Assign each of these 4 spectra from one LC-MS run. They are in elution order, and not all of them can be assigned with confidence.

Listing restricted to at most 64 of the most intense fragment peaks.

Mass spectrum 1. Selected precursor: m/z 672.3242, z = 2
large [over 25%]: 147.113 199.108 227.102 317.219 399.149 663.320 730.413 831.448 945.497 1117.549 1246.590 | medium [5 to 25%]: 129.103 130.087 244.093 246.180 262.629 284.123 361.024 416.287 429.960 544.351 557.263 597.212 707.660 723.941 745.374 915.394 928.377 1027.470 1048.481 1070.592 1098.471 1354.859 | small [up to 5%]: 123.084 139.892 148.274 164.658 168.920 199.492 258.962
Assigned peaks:
147.11	y1 +K
246.18	y2 +V
317.22	y3 +A
416.29	y4 +V
544.35	y5 +Q
730.41	y7 +GE
831.45	y8 +T
945.50	y9 +N
1117.55	y11 +GD
1246.59	y12 +E
227.10	b2 +PE
284.12	b3 +G
399.15	b4 +D
928.38	b9
1098.47	b11 +VA
129.10	y1-H2O
130.09	y1-NH3
597.21	b6-NH3
199.11	a2
663.32	parent-H2O²⁺
Leading candidate: PEGDNTGEQVAVK, firm, 99%
Theoretical neutral mass: 1342.6365 Da

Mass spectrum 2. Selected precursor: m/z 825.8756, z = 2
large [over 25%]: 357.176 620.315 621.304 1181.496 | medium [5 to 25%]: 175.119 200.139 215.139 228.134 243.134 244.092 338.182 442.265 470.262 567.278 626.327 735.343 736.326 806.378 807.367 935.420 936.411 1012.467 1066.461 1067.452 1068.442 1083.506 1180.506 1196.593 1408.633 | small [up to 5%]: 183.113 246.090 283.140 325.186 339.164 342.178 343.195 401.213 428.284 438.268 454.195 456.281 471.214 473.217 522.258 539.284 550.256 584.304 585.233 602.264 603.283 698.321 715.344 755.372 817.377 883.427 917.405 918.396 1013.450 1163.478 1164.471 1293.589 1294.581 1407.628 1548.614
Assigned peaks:
175.12	y1 +R
338.18	y2 +Y
620.32	y5 +PGQ
735.34	y6 +D
806.38	y7 +A
935.42	y8 +E
1066.46	y9 +M
1180.51	y10 +N
1293.59	y11 +L
1407.63	y12 +N
243.13	b2 +IE
357.18	b3 +N
470.26	b4 +L
584.30	b5 +N
715.34	b6 +M
603.28	y5-NH3
917.41	y8-H2O
918.40	y8-NH3
1163.48	y10-NH3
339.16	b3-H2O
567.28	b5-NH3
698.32	b6-NH3
1294.58	b12-H2O
215.14	a2
442.27	a4
200.14	int(NL-CO)
228.13	int(NL)
244.09	int(EN)
246.09	int(NM)
283.14	int(PGQ)
342.18	int(NLN)
473.22	int(NLNM)
1408.63	y12 M+1
Leading candidate: IENLNMEADPGQYR selected as M+1, fair, 75%; IENLNMEADPGQ(+0.98)YR, speculative, 10%; something else, speculative, 15%

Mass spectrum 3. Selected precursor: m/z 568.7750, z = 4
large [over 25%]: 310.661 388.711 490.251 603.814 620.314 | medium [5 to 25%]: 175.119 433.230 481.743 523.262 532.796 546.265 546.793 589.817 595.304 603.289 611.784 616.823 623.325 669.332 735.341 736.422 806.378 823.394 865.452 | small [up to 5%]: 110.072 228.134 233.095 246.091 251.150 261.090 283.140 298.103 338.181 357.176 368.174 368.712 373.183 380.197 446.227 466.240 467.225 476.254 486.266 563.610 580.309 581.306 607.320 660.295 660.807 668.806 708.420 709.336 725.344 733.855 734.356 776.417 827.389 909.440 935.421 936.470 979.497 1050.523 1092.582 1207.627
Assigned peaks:
175.12	y1 +R
338.18	y2 +Y
466.24	y3 +Q
523.26	y4 +G
620.31	y5 +P
310.66	y5²⁺
735.34	y6 +D
368.17	y6²⁺
806.38	y7 +A
935.42	y8 +E
373.18	b3 +RSE
486.27	b4 +L
623.33	b5 +H
368.71	b6²⁺ +I
865.45	b7 +E
433.23	b7²⁺
979.50	b8 +N
490.25	b8²⁺
1092.58	b9 +L
546.79	b9²⁺
603.81	b10²⁺ +N
669.33	b11²⁺ +M
733.86	b12²⁺ +E
603.29	y5-NH3
481.74	b8-NH3²⁺
595.30	b10-NH3²⁺
725.34	b12-NH3²⁺
228.13	int(NL)
233.10	int(ME-CO)
246.09	int(NM)
251.15	int(LH)
261.09	int(ME)
283.14	int(PGQ)
357.18	int(IEN)
467.23	int(SELH)
110.07	H immonium
734.36	b12²⁺ M+1
Leading candidate: RSELHIENLNMEADPGQYR, firm, 99%
Theoretical neutral mass: 2271.0702 Da

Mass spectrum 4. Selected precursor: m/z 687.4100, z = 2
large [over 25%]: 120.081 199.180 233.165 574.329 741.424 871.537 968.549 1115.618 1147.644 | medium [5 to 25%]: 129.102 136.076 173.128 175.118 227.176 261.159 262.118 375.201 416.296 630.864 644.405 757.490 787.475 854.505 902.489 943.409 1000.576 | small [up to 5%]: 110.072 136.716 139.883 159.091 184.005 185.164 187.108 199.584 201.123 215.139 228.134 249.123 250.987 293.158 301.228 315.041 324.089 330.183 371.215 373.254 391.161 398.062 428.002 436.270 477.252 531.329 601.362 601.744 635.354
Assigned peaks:
175.12	y1 +R
416.30	y3 +LK
531.33	y4 +D
644.41	y5 +I
757.49	y6 +L
871.54	y7 +N
436.27	y7²⁺
1000.58	y8 +E
1147.64	y9 +F
574.33	y9²⁺
630.86	y10²⁺ +I
227.18	b2 +LI
854.51	y7-NH3
199.18	a2
228.13	int(NL)
391.16	int(FEN)
120.08	F immonium
Leading candidate: LIFENLIDLKR, firm, 99%
Theoretical neutral mass: 1372.8078 Da
Another precursor seems to contribute: FLFNLPLNIER (2+, m/z 688.39): b2 261.16, b5 635.35, y6 741.42, y8 968.55, y9 1115.62

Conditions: Biological source: Homo sapiens. The spectra were recorded with HCD fragmentation.